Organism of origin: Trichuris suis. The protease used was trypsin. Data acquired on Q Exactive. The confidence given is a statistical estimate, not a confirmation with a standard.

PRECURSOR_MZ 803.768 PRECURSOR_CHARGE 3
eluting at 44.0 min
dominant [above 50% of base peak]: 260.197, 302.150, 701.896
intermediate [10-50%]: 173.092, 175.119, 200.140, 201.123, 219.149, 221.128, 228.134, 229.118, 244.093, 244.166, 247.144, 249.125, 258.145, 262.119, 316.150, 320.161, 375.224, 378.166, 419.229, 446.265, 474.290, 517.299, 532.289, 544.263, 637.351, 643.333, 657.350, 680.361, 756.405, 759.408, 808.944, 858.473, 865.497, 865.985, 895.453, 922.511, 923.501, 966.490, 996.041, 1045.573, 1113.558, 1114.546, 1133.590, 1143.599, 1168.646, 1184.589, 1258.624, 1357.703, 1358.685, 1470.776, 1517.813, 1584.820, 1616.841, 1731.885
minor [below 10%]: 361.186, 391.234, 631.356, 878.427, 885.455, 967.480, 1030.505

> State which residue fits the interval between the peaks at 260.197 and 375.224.
The match is aspartate (D): gap 115.027, residue mass 115.027.

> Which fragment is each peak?
260.197	y2
375.224	y3
474.290	y4
637.351	y5
922.511	y7
1133.590	y9
701.896	y11^2+
1517.813	y12
759.408	y12^2+
808.944	y13^2+
996.041	y16^2+
1045.573	y17^2+
173.092	b2
320.161	b3
419.229	b4
302.150	b3-H2O
1470.776	b13-NH3
391.234	a4
200.140	int. NI-CO
201.123	int. DI-CO
219.149	int. FV-CO
221.128	int. TF-CO
228.134	int. NI
229.118	int. DI
247.144	int. FV
249.125	int. TF
262.119	int. FN
361.186	int. VFN
378.166	int. YVD

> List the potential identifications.
1) ATFVFNIVDIRPNVWYVDLK [high]

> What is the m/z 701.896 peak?
The peak at m/z 701.896 is the ion y11^2+, which here means the last 11 residues (IRPNVWYVDLK), charge 2+.

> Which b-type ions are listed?
b2, b3 and b4.